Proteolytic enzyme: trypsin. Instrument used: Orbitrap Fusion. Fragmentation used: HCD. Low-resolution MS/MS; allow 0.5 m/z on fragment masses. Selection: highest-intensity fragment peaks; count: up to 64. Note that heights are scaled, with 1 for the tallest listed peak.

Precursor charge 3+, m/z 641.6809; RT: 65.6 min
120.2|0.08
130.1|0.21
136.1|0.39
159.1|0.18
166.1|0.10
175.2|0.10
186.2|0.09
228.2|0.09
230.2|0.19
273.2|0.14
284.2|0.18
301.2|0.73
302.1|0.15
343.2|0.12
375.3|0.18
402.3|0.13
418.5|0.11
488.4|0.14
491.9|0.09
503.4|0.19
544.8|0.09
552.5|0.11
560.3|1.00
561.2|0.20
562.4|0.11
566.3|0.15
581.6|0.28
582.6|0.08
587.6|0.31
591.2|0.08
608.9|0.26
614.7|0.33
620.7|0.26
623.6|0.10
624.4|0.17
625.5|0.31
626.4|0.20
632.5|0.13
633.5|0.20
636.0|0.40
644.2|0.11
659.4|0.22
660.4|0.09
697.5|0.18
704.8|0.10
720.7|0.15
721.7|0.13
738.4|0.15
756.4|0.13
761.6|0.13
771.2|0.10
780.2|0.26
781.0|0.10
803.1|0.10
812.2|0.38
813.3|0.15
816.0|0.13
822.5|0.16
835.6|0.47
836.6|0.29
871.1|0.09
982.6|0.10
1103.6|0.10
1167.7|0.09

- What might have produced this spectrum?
  YHTQLLGQM[+15.9949]PLHISLR
Confidence in the match: confident
Not ruled out: -

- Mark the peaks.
  175.2 [y1 +R]; 375.3 [y3 +SL]; 488.4 [y4 +I]; 625.5 [y5 +H]; 835.6 [y7 +PL]; 418.5 [y7^2]; 982.6 [y8 +M[+15.9949]]; 491.9 [y8^2]; 1167.7 [y10 +GQ]; 697.5 [y12^2 +LL]; 761.6 [y13^2 +Q]; 812.2 [y14^2 +T]; 587.6 [y15^3 +H]; 301.2 [b2 +YH]; 402.3 [b3 +T]; 756.4 [b6 +QLL]; 544.8 [b9^2 +GQM[+15.9949]]; 273.2 [a2]; 738.4 [y6 or b6-H2O]; 636.0 [precursor-H2O^3]; 136.1 [Y immonium]; 836.6 [y7 13C]

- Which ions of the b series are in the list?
  b2, b3, b6 and b9.

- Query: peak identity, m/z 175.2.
  m/z 175.2 corresponds to y1, i.e. the last residue (R), charge 1+.

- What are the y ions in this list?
  y1, y3, y4, y5, y7, y8, y10, y12, y13, y14 and y15.